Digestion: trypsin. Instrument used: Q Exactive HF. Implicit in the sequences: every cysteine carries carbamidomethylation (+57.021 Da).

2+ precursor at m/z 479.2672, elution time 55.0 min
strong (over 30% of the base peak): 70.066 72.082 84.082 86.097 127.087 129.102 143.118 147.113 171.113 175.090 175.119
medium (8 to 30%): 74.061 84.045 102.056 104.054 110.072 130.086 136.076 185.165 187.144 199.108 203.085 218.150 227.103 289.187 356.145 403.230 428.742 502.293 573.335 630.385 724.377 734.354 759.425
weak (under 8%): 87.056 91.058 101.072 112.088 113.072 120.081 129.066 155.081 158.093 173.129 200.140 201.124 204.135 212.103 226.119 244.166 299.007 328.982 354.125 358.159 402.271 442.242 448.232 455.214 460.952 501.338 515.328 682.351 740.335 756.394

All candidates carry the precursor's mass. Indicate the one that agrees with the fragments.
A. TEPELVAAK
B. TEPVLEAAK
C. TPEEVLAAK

Result: C, TPEEVLAAK.

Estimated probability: 99%
Peak identities: 70.07: imm P | 86.10: imm L/I | 72.08: imm V | 129.10: y1-H2O | 171.11: a2 | 84.08: imm K-NH3 | 147.11: y1 | 199.11: b2 | 74.06: a1 | 218.15: y2 | 130.09: y1-NH3 | 759.43: y7 | 84.05: imm E-H2O | 630.39: y6 | 227.10: internal-PE | 289.19: y3 | 102.06: imm E | 356.15: internal-PEE | 428.74: y8^2 | 402.27: y4 | 201.12: y2-NH3 | 501.34: y5 | 358.16: internal-EEV | 455.21: internal-PEEV | 200.14: y2-H2O